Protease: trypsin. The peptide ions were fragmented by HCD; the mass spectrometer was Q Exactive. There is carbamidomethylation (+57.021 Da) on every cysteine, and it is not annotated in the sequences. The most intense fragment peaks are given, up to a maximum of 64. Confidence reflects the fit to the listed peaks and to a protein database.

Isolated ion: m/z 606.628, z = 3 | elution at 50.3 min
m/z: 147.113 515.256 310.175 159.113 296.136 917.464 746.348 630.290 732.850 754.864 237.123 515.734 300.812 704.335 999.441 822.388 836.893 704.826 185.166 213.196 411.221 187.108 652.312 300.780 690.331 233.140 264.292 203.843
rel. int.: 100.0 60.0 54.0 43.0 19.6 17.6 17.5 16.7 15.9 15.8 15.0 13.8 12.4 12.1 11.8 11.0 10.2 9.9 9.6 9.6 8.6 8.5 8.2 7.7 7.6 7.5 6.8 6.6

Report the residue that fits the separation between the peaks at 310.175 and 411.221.
The gap equals 101.046 and corresponds to threonine (T), which has a residue mass of 101.048.

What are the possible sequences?
SVGRDDREDITYTYK (prob. 0.99)

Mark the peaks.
{"147.113": "y1", "159.113": "a2", "187.108": "b2", "310.175": "y2", "411.221": "y3", "515.256": "b5", "515.734": "b9²⁺", "630.290": "b6", "652.312": "y10²⁺", "704.335": "b12²⁺", "746.348": "b13-NH3²⁺", "754.864": "b13²⁺"}

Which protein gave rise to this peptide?
Protein-glutamine gamma-glutamyltransferase 2 (Tgm2, Q9WVJ6), residues 430 to 444.